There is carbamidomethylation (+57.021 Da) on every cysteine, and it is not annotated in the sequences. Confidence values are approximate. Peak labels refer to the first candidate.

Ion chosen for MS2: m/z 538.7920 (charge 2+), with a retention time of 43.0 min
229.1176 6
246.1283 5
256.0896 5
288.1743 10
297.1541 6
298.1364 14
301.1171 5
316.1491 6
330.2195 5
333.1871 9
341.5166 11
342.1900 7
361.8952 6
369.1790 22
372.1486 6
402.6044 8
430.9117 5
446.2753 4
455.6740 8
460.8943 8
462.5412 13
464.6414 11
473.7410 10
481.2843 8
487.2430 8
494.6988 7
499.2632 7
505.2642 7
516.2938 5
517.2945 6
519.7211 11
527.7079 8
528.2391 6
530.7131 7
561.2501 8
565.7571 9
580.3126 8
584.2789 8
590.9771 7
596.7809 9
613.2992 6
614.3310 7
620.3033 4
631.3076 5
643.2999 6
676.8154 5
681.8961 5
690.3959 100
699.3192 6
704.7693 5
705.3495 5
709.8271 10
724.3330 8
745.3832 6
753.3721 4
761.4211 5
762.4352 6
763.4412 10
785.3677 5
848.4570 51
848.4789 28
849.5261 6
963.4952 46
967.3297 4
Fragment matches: {"333.19": "y2", "446.28": "y3", "690.40": "y5", "848.46": "y7", "963.50": "y8", "229.12": "b2", "316.15": "b3", "631.31": "b6", "473.74": "y8-NH3^2", "298.14": "b3-H2O", "369.18": "b4-H2O", "613.30": "b6-H2O"}
Best hit: LDSAPFLWK
Certainty: 0.99
PTMs: none | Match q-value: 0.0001 | Protein: Amylosucrase SucB (CCNA_01193, A0A0H3C6Q6) | Residues: 269-277 | Organism: Caulobacter vibrioides | Measured neutral mass: 1075.569 Da | Residues whose order the peaks leave open: P5-F6, W8-K9

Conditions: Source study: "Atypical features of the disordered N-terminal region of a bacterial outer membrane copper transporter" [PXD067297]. The sample was taken from Caulobacter vibrioides NA1000. Sample conditions: strain: NA1000; medium: PYE. Protease used: trypsin. Measured on timsTOF Pro.